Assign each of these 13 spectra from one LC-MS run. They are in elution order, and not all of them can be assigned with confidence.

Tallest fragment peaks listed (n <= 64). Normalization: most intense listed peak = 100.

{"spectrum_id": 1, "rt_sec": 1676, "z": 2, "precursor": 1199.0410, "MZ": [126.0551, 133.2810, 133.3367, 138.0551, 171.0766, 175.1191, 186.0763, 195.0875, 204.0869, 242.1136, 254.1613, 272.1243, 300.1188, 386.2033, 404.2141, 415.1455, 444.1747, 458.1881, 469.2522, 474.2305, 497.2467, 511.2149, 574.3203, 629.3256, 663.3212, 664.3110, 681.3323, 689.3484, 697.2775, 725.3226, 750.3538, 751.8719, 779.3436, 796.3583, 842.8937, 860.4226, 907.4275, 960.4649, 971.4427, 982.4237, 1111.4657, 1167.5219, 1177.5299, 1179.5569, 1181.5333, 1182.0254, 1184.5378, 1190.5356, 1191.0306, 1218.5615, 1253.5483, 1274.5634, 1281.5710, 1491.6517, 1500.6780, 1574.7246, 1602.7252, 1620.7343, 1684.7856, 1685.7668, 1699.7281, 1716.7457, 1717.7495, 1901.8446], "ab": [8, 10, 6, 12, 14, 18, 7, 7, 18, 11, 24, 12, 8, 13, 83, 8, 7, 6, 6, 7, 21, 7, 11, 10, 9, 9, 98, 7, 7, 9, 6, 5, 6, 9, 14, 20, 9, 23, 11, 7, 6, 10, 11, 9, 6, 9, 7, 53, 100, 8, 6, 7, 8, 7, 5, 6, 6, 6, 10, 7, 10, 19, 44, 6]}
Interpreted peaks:
mz,ion
175.1191,y1
796.3583,y6
254.1613,b2
497.2467,b5
681.3323,b7
907.4275,b9
1716.7457,b17
663.3212,b7-H2O
664.3110,b7-NH3
1699.7281,b17-NH3
469.2522,a5
1190.5356,prec-NH3++
1191.0306,prec-NH3++ isotope
Top hit: RPGGEPSPEGTTGQSYN[Deamidated]QYSQR
Certainty: 50%
Could also be: RPGGEPSPEGTTGQSYNQYSQ[Deamidated]R (prob. 25%); RPGGEPSPEGTTGQSYNQ[Deamidated]YSQR (prob. 10%)
The doubt is over which residue is modified.
Neutral mass: 2396.067 Da

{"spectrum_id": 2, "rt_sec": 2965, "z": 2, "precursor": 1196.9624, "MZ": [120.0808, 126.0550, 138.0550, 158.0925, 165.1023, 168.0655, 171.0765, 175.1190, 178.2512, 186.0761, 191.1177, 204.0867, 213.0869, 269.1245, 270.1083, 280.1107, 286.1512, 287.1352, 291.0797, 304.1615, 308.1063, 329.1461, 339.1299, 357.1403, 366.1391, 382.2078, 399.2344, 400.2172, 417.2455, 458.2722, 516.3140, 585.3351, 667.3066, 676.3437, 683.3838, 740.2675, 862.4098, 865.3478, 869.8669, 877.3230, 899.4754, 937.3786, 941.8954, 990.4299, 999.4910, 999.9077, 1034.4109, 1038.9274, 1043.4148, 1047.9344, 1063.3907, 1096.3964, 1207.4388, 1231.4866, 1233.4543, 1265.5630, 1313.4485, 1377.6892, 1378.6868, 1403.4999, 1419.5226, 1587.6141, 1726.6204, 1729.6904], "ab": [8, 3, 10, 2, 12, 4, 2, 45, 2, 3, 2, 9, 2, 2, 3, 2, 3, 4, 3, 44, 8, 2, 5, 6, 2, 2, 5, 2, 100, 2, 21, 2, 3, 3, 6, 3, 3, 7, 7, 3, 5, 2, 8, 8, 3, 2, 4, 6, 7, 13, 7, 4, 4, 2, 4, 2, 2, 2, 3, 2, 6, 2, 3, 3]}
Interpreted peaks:
mz,ion
175.1190,y1
304.1615,y2
417.2455,y3
516.3140,y4
667.3066,y5
990.4299,y8
1729.6904,y14
865.3478,y14++
937.3786,y16++
1043.4148,y18++
308.1063,b2
1403.4999,b12
1726.6204,b15
158.0925,y1-NH3
286.1512,y2-H2O
287.1352,y2-NH3
399.2344,y3-H2O
400.2172,y3-NH3
1034.4109,y18-H2O++
280.1107,a2
213.0869,int PD
270.1083,int PDG
329.1461,int GSPS
357.1403,int PDGS
740.2675,int PSEC[Carbamidomethyl]HE
120.0808,immonium F
Top hit: FC[Carbamidomethyl]PDGSPSEC[Carbamidomethyl]HEHADC[Trioxidation]VLER
Certainty: 40%
Could also be: none
Neutral mass: 2391.910 Da

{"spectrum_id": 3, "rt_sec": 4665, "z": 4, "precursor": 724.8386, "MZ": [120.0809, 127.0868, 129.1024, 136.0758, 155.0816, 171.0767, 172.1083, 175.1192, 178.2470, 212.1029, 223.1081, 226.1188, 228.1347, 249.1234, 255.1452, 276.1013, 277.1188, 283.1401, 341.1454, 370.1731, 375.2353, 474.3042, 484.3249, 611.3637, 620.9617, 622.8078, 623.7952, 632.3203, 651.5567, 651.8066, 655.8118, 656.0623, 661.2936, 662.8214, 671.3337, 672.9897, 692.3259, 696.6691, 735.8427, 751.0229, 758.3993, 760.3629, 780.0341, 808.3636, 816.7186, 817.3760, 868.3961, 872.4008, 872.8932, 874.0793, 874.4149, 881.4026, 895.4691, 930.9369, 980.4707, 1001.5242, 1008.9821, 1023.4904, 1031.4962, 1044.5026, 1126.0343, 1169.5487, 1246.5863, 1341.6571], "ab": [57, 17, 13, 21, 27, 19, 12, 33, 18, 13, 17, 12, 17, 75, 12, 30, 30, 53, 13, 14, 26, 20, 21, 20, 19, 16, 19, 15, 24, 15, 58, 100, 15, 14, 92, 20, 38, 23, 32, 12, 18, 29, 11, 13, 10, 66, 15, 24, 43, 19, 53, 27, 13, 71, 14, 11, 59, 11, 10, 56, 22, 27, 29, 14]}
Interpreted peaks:
mz,ion
175.1192,y1
375.2353,y3
474.3042,y4
611.3637,y5
1031.4962,y8
1246.5863,y10
623.7952,y10++
692.3259,y11++
735.8427,y12++
817.3760,y13++
881.4026,y14++
930.9369,y15++
620.9617,y15+++
980.4707,y16++
1008.9821,y17++
672.9897,y17+++
1044.5026,y18++
696.6691,y18+++
1126.0343,y19++
751.0229,y19+++
1169.5487,y20++
780.0341,y20+++
874.0793,y23+++
655.8118,y23++++
277.1188,b2
872.4008,y14-H2O++
872.8932,y14-NH3++
249.1234,a2
127.0868,int PG-CO
155.0816,int PG
228.1347,int VQ
283.1401,int PGQ
370.1731,int PGQS
120.0809,immonium F
136.0758,immonium Y
656.0623,y23++++ isotope
874.4149,y23+++ isotope
Top hit: FEPGQSYAGVVQYSHSQM[Dioxidation]QEHVSLR
Certainty: 90%
Could also be: none
Mods: dioxidation on M18; Formula: C125H186N36O42S; Mass error: +0.2 ppm; Neutral mass: 2895.325 Da

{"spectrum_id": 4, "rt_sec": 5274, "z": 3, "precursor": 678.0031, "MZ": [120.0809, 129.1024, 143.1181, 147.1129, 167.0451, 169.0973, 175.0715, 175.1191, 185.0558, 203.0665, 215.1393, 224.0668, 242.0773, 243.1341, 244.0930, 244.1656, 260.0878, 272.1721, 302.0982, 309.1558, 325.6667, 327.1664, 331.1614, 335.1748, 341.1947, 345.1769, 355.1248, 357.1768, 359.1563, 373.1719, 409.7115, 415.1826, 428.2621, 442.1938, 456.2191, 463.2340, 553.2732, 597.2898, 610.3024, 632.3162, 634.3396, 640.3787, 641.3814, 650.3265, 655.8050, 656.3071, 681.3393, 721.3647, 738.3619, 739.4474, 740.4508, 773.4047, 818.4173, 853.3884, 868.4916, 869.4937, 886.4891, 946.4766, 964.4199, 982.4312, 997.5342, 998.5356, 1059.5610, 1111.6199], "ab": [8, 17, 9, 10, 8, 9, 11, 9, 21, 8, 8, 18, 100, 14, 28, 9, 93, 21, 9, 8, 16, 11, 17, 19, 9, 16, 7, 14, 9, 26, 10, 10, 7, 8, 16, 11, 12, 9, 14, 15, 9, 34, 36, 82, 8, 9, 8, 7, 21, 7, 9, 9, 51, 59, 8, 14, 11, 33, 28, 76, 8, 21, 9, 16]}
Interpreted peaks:
mz,ion
147.1129,y1
341.1947,y3
456.2191,y4
553.2732,y5
650.3265,y6
325.6667,y6++
721.3647,y7
818.4173,y8
409.7115,y8++
946.4766,y10
1059.5610,y11
203.0665,b2
260.0878,b3
359.1563,b4
129.1024,y1-H2O
185.0558,b2-H2O
242.0773,b3-H2O
442.1938,b5-H2O
175.0715,a2
331.1614,a4
169.0973,int AP
215.1393,int EL-CO
243.1341,int EL
302.0982,int N[Deamidated]GE
345.1769,int SGVT
373.1719,int TVN[Deamidated]G
415.1826,int N[Deamidated]GEL
Top hit: DSGVTVN[Deamidated]GELIGAPAPPN[Deamidated]GHK
Certainty: 90%
Could also be: none
Mods: deamidation on N7 and deamidation on N18; Formula: C87H138N24O32; Mass error: -1.7 ppm; Neutral mass: 2030.987 Da

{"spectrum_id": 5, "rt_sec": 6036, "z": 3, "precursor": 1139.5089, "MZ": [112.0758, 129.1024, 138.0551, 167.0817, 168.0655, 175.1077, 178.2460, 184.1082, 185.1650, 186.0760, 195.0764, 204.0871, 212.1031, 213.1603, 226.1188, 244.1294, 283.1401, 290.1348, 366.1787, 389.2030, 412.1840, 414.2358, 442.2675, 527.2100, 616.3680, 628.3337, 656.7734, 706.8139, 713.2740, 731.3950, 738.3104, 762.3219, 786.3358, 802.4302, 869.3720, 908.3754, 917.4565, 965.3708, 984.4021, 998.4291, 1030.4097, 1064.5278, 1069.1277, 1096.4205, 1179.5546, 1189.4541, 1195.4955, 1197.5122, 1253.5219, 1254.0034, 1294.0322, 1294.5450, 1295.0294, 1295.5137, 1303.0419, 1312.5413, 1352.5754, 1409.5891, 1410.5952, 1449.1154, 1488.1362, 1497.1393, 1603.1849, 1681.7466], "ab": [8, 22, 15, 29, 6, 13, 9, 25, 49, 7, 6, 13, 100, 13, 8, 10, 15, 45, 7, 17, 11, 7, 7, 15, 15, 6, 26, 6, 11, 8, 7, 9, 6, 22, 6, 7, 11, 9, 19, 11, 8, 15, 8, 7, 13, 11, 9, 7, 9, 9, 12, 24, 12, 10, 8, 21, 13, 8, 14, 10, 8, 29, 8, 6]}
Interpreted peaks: none
Top hit: none found
Neutral mass: 3415.505 Da

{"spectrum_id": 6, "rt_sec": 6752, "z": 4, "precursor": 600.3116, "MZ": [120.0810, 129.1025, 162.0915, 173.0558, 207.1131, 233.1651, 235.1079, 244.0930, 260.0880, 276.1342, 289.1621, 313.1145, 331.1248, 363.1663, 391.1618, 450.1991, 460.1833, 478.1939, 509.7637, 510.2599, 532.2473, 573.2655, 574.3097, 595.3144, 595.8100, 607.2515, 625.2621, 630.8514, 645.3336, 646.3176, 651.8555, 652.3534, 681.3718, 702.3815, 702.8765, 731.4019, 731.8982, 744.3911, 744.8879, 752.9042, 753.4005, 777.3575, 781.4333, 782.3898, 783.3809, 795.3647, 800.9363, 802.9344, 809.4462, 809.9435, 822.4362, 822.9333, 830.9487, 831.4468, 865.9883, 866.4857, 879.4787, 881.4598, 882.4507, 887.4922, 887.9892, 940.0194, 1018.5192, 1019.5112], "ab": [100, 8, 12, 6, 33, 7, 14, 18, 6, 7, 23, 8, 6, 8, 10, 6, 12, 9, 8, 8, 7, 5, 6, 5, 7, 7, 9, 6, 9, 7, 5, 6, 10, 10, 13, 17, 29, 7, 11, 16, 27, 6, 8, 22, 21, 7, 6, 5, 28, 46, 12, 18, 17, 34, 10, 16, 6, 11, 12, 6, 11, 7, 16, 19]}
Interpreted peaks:
mz,ion
289.1621,y2
532.2473,y4
645.3336,y5
782.3898,y6
881.4598,y7
1018.5192,y8
509.7637,y8++
595.3144,y9++
651.8555,y10++
702.3815,y11++
752.9042,y12++
830.9487,y14++
887.4922,y15++
235.1079,b2
478.1939,b5
625.2621,b6
795.3647,b8
744.3911,y12-NH3++
822.4362,y14-NH3++
460.1833,b5-H2O
607.2515,b6-H2O
777.3575,b8-H2O
207.1131,a2
450.1991,a5
595.8100,prec-H2O++++
173.0558,int DG
244.0930,int EN
260.0880,int SDG
276.1342,int GAF
331.1248,int SDGA
391.1618,int DGAF
120.0810,immonium F
652.3534,y10++ isotope
744.8879,y12-NH3++ isotope
753.4005,y12++ isotope
822.9333,y14-NH3++ isotope
831.4468,y14++ isotope
887.9892,y15++ isotope
Top hit: FSDGAFLGVTTLK[Carbamyl]HVHLENNR
Certainty: 90%
Could also be: none
Mods: carbamylation on K13; Formula: C106H164N32O32; Mass error: -0.7 ppm; Neutral mass: 2397.217 Da

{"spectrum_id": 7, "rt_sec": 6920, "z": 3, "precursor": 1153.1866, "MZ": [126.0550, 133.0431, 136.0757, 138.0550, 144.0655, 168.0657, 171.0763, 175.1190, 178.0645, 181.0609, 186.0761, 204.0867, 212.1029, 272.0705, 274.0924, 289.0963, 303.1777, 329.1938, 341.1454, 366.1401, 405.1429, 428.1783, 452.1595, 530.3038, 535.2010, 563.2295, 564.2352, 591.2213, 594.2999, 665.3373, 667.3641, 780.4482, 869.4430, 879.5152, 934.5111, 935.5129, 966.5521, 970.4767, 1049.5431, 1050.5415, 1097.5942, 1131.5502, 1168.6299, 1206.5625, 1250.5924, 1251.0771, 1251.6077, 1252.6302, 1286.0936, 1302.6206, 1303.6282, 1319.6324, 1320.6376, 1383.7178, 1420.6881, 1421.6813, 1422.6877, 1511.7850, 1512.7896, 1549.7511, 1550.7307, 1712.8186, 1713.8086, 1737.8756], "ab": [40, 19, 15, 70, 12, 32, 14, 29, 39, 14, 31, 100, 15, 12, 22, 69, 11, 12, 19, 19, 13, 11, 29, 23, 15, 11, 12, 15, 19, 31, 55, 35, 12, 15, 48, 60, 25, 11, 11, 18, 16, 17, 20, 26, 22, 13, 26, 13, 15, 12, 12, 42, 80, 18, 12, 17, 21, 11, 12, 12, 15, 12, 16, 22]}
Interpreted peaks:
mz,ion
175.1190,y1
303.1777,y2
530.3038,y4
667.3641,y5
780.4482,y6
879.5152,y7
966.5521,y8
1097.5942,y9
1168.6299,y10
1383.7178,y12
1511.7850,y13
1737.8756,y15
869.4430,y15++
1206.5625,y21++
289.0963,b2
452.1595,b3
272.0705,b2-NH3
535.2010,b4-H2O
133.0431,a1
341.1454,int PNE
428.1783,int SPNE
136.0757,immonium Y
1512.7896,y13 isotope
Top hit: C[Carbamidomethyl]QYTFSVASPNESSC[Carbamidomethyl]PEQSQAMSVIHNLQR selected as M+2
Certainty: 99%
Could also be: none
Mods: carbamidomethylation on C1 and carbamidomethylation on C15; Formula: C143H223N43O51S3; Neutral mass: 3456.538 Da (M+2 peak)

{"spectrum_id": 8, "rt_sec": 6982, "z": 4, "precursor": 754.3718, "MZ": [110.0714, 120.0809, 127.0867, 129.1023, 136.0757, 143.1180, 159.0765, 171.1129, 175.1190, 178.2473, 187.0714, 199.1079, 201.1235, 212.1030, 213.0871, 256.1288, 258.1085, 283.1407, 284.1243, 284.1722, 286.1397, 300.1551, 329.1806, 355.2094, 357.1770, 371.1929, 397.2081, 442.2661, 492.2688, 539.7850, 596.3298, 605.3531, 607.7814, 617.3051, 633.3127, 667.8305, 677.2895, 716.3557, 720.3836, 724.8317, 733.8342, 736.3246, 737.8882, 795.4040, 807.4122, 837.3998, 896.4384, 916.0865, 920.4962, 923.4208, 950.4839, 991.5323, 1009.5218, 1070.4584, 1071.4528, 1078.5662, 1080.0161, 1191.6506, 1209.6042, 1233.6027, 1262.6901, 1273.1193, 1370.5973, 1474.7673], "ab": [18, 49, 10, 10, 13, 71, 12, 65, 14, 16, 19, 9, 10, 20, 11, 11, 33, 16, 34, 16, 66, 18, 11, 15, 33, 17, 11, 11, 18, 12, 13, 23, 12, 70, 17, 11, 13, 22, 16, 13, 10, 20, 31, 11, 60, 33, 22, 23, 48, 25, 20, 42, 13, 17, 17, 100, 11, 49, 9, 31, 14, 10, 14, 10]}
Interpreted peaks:
mz,ion
284.1722,y2
355.2094,y3
492.2688,y4
605.3531,y5
720.3836,y6
807.4122,y7
920.4962,y8
991.5323,y9
1078.5662,y10
539.7850,y10++
1191.6506,y11
596.3298,y11++
1262.6901,y12
1474.7673,y14
737.8882,y14++
1080.0161,y20++
171.1129,b2
286.1397,b3
357.1770,b4
129.1023,y1-H2O
143.1180,a2
329.1806,a4
159.0765,int SA
187.0714,int AD
201.1235,int LS
213.0871,int PN[Deamidated]
258.1085,int ADA
284.1243,int PN[Deamidated]A
300.1551,int DAL
371.1929,int ADAL
397.2081,int PN[Deamidated]AL
110.0714,immonium H
Top hit: VADALTNAVAHVDDM[Oxidation]PN[Deamidated]ALSALSDLHAHK selected as M+1
Certainty: 80%
Could also be: VADALTN[Deamidated]AVAHVDDM[Oxidation]PN[Deamidated]ALSALSDLHAHK (prob. 5%)
The extra dalton could be deamidation or an isotope peak.
Neutral mass: 3013.458 Da (M+1 peak)

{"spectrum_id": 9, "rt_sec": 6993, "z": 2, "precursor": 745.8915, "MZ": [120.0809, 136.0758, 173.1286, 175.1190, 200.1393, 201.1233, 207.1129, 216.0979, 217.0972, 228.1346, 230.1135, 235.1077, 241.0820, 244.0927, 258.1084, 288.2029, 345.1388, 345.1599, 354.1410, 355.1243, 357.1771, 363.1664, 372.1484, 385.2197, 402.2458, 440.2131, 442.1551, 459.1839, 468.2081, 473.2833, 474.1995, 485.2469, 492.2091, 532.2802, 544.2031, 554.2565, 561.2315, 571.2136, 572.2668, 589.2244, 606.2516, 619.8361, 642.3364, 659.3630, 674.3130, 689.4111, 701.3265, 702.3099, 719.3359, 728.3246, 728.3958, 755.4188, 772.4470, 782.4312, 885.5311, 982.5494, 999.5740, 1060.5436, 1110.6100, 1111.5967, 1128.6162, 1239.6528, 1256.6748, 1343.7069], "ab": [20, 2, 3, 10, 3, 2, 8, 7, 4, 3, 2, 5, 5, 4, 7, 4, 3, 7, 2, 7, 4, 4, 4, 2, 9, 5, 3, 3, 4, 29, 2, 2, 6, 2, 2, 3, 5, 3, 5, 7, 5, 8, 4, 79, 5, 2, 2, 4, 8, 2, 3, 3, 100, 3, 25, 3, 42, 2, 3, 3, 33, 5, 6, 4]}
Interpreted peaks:
mz,ion
175.1190,y1
288.2029,y2
402.2458,y3
473.2833,y4
659.3630,y5
772.4470,y6
885.5311,y7
999.5740,y8
1128.6162,y9
1256.6748,y10
1343.7069,y11
235.1077,b2
363.1664,b3
492.2091,b4
606.2516,b5
719.3359,b6
385.2197,y3-NH3
642.3364,y5-NH3
755.4188,y6-NH3
982.5494,y8-NH3
1110.6100,y9-H2O
1111.5967,y9-NH3
1239.6528,y10-NH3
619.8361,y10-H2O++
217.0972,b2-H2O
345.1599,b3-H2O
474.1995,b4-H2O
589.2244,b5-NH3
701.3265,b6-H2O
702.3099,b6-NH3
207.1129,a2
200.1393,int NI-CO
216.0979,int SQ
228.1346,int NI
230.1135,int QE-CO
244.0927,int EN
258.1084,int QE
345.1388,int SQE
354.1410,int QEN-H2O
357.1771,int ENI
372.1484,int QEN
459.1839,int SQEN
485.2469,int IWAN
120.0809,immonium F
Top hit: FSQENIIWANLR
Certainty: 99%
Could also be: none
Mods: none; Formula: C68H103N19O19; Mass error: +0.5 ppm; Neutral mass: 1489.768 Da

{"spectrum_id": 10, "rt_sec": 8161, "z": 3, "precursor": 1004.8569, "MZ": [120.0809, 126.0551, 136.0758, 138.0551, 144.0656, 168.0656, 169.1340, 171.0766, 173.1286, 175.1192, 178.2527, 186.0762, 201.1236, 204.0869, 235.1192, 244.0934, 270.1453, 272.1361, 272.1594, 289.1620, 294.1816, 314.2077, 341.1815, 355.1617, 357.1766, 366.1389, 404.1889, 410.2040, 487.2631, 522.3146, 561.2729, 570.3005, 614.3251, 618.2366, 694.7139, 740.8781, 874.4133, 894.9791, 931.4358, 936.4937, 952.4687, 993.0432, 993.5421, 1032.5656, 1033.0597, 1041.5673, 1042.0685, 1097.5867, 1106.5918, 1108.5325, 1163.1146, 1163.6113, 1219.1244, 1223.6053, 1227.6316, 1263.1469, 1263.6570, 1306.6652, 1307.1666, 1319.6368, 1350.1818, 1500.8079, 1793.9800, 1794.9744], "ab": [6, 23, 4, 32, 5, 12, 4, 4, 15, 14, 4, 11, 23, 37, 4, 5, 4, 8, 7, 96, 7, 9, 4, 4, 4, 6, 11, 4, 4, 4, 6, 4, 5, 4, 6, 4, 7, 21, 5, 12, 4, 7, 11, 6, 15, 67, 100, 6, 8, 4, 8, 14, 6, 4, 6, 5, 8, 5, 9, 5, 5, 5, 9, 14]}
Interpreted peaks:
mz,ion
175.1192,y1
289.1620,y2
404.1889,y3
614.3251,y5
936.4937,y8
894.9791,y15++
993.0432,y17++
1041.5673,y18++
1163.1146,y20++
1227.6316,y21++
1263.1469,y22++
1306.6652,y23++
1350.1818,y24++
201.1236,b2
314.2077,b3
931.4358,b9
272.1361,y2-NH3
1032.5656,y18-H2O++
1033.0597,y18-NH3++
1219.1244,y21-NH3++
173.1286,a2
244.0934,int EN
294.1816,int PPV
993.5421,y17++ isotope
1042.0685,y18++ isotope
1163.6113,y20++ isotope
1263.6570,y22++ isotope
1307.1666,y23++ isotope
Top hit: SLLSSAENEPPVPLVSNWRPPQPIN[Deamidated]NR
Certainty: 98%
Could also be: none
Mods: deamidation on N25; Formula: C133H210N38O42; Mass error: +0.8 ppm; Neutral mass: 3011.549 Da

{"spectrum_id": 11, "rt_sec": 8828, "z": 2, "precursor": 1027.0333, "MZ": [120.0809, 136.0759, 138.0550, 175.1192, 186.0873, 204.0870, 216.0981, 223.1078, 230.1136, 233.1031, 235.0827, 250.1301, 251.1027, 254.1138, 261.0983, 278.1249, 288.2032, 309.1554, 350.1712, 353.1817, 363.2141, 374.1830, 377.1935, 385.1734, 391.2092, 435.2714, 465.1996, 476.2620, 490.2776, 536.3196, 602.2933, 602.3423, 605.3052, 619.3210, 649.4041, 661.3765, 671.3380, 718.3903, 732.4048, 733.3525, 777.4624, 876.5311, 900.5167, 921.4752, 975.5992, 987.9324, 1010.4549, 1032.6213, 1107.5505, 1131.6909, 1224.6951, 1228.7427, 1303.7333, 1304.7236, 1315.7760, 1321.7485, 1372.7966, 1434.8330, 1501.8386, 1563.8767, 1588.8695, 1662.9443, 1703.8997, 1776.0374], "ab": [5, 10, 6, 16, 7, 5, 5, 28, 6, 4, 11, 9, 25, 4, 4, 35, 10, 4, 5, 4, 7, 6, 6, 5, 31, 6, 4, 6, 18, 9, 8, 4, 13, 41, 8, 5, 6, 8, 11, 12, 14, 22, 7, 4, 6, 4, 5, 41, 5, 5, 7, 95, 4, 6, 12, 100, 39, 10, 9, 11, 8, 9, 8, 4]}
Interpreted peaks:
mz,ion
175.1192,y1
288.2032,y2
435.2714,y3
536.3196,y4
649.4041,y5
777.4624,y6
876.5311,y7
975.5992,y8
1032.6213,y9
1131.6909,y10
1228.7427,y11
1315.7760,y12
1372.7966,y13
1501.8386,y14
1588.8695,y15
1703.8997,y16
251.1027,b2
350.1712,b3
465.1996,b4
223.1078,a2
120.0809,immonium F
136.0759,immonium Y
Top hit: SYVDSEGSPVGVVQLTFLR
Certainty: 99%
Could also be: none
Mods: none; Formula: C92H145N23O30; Mass error: -0.4 ppm; Neutral mass: 2052.052 Da

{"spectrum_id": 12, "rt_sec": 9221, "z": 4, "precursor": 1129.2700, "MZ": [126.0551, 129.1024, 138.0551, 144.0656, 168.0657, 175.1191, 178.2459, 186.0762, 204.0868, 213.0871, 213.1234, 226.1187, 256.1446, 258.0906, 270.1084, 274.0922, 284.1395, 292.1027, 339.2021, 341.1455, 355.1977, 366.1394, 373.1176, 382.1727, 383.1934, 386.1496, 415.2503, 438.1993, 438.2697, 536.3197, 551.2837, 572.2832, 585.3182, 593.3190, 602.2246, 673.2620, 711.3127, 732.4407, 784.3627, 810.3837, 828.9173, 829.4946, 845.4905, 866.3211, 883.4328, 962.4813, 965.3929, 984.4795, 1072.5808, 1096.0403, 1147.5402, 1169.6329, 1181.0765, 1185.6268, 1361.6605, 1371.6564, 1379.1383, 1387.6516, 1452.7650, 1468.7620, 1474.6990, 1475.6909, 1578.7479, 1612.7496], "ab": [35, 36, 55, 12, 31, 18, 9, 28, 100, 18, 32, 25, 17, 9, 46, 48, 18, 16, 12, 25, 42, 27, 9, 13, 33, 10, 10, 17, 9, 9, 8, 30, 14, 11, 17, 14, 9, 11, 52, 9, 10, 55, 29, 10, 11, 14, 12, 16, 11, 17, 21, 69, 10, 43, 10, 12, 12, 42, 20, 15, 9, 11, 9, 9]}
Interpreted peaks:
mz,ion
175.1191,y1
536.3197,y4
732.4407,y6
829.4946,y7
415.2503,y7++
1072.5808,y10
1185.6268,y11
593.3190,y11++
1468.7620,y13
866.3211,b7
965.3929,b8
1474.6990,y26-H2O++
Top hit: FIDDMEDVLC[Carbamidomethyl]PDPQIVC[Carbamidomethyl]PDLPC[Carbamidomethyl]QTDAPWP[Oxidation]GGEPPVTFLR selected as M+1
Certainty: 35%
Could also be: none
Neutral mass: 4513.051 Da (M+1 peak)

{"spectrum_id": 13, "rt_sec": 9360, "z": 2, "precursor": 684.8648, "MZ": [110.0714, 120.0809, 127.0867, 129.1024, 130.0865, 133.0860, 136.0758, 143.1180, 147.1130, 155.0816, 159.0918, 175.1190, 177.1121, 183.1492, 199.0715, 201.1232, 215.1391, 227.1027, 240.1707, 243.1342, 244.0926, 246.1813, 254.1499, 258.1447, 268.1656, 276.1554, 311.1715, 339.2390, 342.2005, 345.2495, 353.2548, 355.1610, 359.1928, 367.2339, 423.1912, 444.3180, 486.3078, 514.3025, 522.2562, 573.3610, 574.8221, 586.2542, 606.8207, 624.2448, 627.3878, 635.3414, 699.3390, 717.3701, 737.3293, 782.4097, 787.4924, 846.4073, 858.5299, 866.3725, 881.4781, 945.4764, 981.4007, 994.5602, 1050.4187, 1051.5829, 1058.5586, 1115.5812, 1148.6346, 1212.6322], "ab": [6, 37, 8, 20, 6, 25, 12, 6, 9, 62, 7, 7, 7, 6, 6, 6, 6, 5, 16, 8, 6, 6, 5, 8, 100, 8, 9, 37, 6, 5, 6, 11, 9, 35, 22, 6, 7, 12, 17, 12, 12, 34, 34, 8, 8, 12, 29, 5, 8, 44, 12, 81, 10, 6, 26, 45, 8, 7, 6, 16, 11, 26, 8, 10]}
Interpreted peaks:
mz,ion
147.1130,y1
276.1554,y2
423.1912,y3
586.2542,y4
699.3390,y5
846.4073,y6
945.4764,y7
1058.5586,y8
1115.5812,y9
1212.6322,y10
606.8207,y10++
254.1499,b2
311.1715,b3
130.0865,y1-NH3
258.1447,y2-H2O
359.1928,y3-CH4SO
522.2562,y4-CH4SO
635.3414,y5-CH4SO
782.4097,y6-CH4SO
881.4781,y7-CH4SO
994.5602,y8-CH4SO
1051.5829,y9-CH4SO
1148.6346,y10-CH4SO
574.8221,y10-CH4SO++
129.1024,a1
268.1656,int PGL
367.2339,int PGLV
514.3025,int PGLVF
627.3878,int PGLVFL
120.0809,immonium F
136.0758,immonium Y
Top hit: [Carbamyl]-LPGLVFLYM[Oxidation]EK
Certainty: 85%
Could also be: none
Mods: carbamylation on the N-terminus and oxidation on M9; Formula: C65H101N13O17S; Mass error: -0.6 ppm; Neutral mass: 1367.715 Da

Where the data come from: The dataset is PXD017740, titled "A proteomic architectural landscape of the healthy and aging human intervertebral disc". Sample origin: Homo sapiens. Spatial proteomics of human lumbar intervertebral discs from a young and an aged cadaver, sampling 11 locations (outer and inner annulus fibrosus, nucleus pulposus and transition zone) across three disc levels to build a reference proteome and describe age-related changes. Sample details: material: intervertebral disc; extract: 4M guanidine hydrochloride extract, tryptic peptides; fraction: high pH reversed-phase fraction 2. Digestion was done with trypsin. Instrument used: Orbitrap Fusion Lumos. Fragmentation used: HCD.